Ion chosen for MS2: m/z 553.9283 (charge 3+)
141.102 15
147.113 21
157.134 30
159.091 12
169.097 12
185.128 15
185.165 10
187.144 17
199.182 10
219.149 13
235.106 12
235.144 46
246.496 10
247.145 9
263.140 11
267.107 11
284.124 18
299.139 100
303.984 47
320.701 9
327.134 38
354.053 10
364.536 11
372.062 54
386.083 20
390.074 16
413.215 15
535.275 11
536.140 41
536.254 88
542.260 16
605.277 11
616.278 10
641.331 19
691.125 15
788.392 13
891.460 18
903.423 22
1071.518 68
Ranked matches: {"YYYVPADFVEHEK": 0.99}
Molecular formula: C80H106N16O23; Calculated mass: 1658.7617 Da; Matched intensity: 58%; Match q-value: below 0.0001; Protein: Phosphorylase b kinase regulatory subunit (PHKB, A0ABI0NWX5); Position in protein: 403-415; Organism: Bos taurus; Residues the ladder does not order: Y3-V4, P5-A6, H11-E12
Marked peaks: 147.113 -> y1, 413.215 -> y3, 542.260 -> y4, 641.331 -> y5, 788.392 -> y6, 903.423 -> y7, 1071.518 -> y9, 536.254 -> y9++, 327.134 -> b2, 299.139 -> a2, 141.102 -> internal-PA-CO, 169.097 -> internal-PA, 219.149 -> internal-FV-CO, 235.144 -> internal-YV-CO, 247.145 -> internal-FV, 263.140 -> internal-YV, 267.107 -> internal-EH, 284.124 -> internal-PAD

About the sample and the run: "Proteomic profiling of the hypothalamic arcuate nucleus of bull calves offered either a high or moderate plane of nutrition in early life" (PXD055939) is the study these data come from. The specimen is from Bos taurus. The study asks how a high versus moderate plane of nutrition from 2 to 12 weeks of age affects the proteome of the hypothalamic arcuate nucleus in dairy bull calves, in the context of earlier reproductive development. Arcuate nucleus tissue was collected at 12 weeks of age from calves in both diet groups and analysed by label-free proteomics, alongside miRNA and mRNA sequencing. Experimental condition: material: hypothalamic arcuate nucleus. Digestion: trypsin. MS instrument: Q Exactive HF | fragmentation: HCD.